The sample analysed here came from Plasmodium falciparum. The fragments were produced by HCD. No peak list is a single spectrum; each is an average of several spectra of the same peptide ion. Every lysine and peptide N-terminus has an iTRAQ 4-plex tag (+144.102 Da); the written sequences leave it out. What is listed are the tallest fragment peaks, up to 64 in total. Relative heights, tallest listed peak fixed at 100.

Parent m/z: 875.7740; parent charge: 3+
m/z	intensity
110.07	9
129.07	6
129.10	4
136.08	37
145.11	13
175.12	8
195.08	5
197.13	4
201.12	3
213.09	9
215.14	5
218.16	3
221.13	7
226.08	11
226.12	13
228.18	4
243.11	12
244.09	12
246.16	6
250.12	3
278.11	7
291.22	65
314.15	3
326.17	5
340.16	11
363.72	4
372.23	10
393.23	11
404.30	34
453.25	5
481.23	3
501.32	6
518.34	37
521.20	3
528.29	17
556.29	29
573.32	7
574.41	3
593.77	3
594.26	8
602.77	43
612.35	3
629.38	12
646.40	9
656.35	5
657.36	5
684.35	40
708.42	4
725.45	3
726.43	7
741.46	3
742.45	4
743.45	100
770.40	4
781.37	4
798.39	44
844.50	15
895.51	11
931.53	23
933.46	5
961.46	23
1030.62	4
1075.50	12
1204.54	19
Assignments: 291.22 is y1 +K, 404.30 is y2 +L, 518.34 is y3 +N, 646.40 is y4 +Q, 743.45 is y5 +P, 372.23 is y5^2, 844.50 is y6 +T, 931.53 is y7 +S, 246.16 is b1 +T, 393.23 is b2 +F, 556.29 is b3 +Y, 684.35 is b4 +Q, 798.39 is b5 +N, 961.46 is b6 +Y, 1075.50 is b7 +N, 1204.54 is b8 +E, 501.32 is y3-NH3, 629.38 is y4-NH3, 726.43 is y5-NH3, 363.72 is y5-NH3^2, 781.37 is b5-NH3, 218.16 is a1, 528.29 is a3, 656.35 is a4, 770.40 is a5, 933.46 is a6, 226.08 is int NE-H2O, 226.12 is int PQ, 243.11 is int QN, 244.09 is int NE, 250.12 is int NY-CO, 278.11 is int NY, 340.16 is int PQN, 453.25 is int PQNL, 521.20 is int NYNE, 136.08 is imm. Y, 145.11 is whole tag
Ranked matches:
#1 TFYQNYNEIETFSTPQNLK - 0.99
Modified residues: only the fixed ones; Calculated mass: 2624.3002 Da; Share of listed intensity explained: 79%; Bond coverage: 15 of 18